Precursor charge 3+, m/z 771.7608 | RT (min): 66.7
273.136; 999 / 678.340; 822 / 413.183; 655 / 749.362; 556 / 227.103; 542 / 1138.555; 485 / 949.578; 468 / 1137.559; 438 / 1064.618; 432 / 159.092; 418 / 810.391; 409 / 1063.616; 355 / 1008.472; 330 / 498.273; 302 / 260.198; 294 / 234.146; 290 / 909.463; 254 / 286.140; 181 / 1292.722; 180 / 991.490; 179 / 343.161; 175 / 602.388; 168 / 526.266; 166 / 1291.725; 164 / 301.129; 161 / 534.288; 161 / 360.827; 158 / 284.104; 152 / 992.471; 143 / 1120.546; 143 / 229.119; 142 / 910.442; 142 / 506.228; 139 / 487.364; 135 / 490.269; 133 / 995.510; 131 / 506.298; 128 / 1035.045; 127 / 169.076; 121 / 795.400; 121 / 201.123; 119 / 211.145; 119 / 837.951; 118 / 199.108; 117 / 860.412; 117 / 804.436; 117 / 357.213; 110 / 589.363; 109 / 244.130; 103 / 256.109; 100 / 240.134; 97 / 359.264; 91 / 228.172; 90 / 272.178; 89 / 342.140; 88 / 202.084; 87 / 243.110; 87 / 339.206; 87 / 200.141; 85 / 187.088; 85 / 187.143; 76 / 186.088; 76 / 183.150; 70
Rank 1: VKEGYFANIDINSLFDKVIK (prob. 99%)
Theoretical neutral mass: 2312.2416 Da
Error: +8.2 ppm
Intensity explained: 34%
Backbone bonds with an ion: 12 of 19
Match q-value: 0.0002
Protein: PH domain-containing protein DDB_G0275795 (DDB_G0275795, Q1ZXL0)
Precursor neutral mass: 2312.261 Da
Residues the ladder does not order: V1-K2, G4-A7, S13-F15, I19-K20
Fragment assignments:
260.198: y2
359.264: y3
487.364: y4
602.388: y5
949.578: y8
1063.616: y9
1291.725: y11
228.172: b2
357.213: b3
795.400: b7
909.463: b8
1137.559: b10
1035.045: y18-NH3^2+
211.145: b2-NH3
339.206: b3-H2O
199.108: b4-NH3^2+
1120.546: b10-NH3
343.161: internal NID
490.269: internal FDKV
1064.618: y9 isotope
1138.555: b10 isotope
1292.722: y11 isotope

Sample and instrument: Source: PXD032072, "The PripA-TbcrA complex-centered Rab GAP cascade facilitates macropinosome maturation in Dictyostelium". Biological source: Dictyostelium discoideum. Proteins were digested with trypsin. Instrument = Q Exactive; fragmentation = HCD.